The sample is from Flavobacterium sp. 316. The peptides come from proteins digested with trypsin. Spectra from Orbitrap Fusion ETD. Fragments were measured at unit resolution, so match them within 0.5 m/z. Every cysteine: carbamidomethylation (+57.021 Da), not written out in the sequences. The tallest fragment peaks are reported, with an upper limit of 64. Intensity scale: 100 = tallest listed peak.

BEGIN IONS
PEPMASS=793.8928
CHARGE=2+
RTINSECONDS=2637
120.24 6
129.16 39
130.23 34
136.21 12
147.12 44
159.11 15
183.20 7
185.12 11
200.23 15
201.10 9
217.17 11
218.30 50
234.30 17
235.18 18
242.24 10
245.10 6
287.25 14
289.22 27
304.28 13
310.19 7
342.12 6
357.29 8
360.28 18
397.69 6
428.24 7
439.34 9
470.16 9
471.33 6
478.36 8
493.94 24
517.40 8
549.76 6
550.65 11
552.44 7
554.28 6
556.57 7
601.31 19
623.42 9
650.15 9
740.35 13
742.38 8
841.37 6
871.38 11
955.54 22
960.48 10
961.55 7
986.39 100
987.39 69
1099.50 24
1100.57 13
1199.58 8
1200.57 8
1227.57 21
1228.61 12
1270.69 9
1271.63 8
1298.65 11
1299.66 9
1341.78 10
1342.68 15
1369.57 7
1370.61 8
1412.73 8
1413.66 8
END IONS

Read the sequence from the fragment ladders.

The precursor's neutral mass is 1585.771 Da, given m/z 793.8928 and charge 2+.

y series, reading in from the C-terminus, initial value water plus a proton (19.018):
y1 147.12: +128.10 = K/Q
y2 218.30: +71.18 = A
y3 289.22: +70.92 = A
y4 360.28: +71.06 = A
y6 601.31: +241.03 = maybe K/Q + L/I; order not shown
Remainder from the last y ion to MH+: 985.47 = a gap, left open

b ions, from the N-terminus, starting at a proton (1.007):
b2 304.28: +303.27 = maybe F + R, or M(+15.99) + R; order not shown
b4 554.28: +250.00 = maybe H + L/I, or S + Y; order not shown
b5 740.35: +186.07 = W
b6 871.38: +131.03 = M
b7 986.39: +115.01 = D
b8 1099.50: +113.11 = L/I
b9 1227.57: +128.07 = K/Q
b10 1298.65: +71.08 = A
b11 1369.57: +70.92 = A
Remaining mass between the last b ion and MH+ - H2O: 199.20 = maybe A + K/Q; order not shown

From these steps alone: [303.27 Da][250.00 Da]WMDL(K/Q)AAA(K/Q). Any L could be I.

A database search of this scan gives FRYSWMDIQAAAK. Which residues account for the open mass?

303.27 Da is FR, whose residues add up to 303.170.
250.00 Da is YS, whose residues add up to 250.095.
The whole peptide comes to 1585.771 Da, against 1585.771 measured.

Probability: 99%
Assignments:
y1+	147.12
y2+	218.30
y3+	289.22
y4+	360.28
y6+	601.31
y9++	517.40
b2+	304.28
b4+	554.28
b5+	740.35
b6+	871.38
b7+	986.39
b7++	493.94
b8+	1099.50
b9+	1227.57
b10+	1298.65
b11+	1369.57
y1-H2O+	129.16
y2-H2O+	200.23
b2-NH3+	287.25
a3+	439.34
a9+	1199.58
Imm-Y	136.21
Imm-W	159.11
b7+ M+1	987.39
b8+ M+1	1100.57
b9+ M+1	1228.61
b10+ M+1	1299.66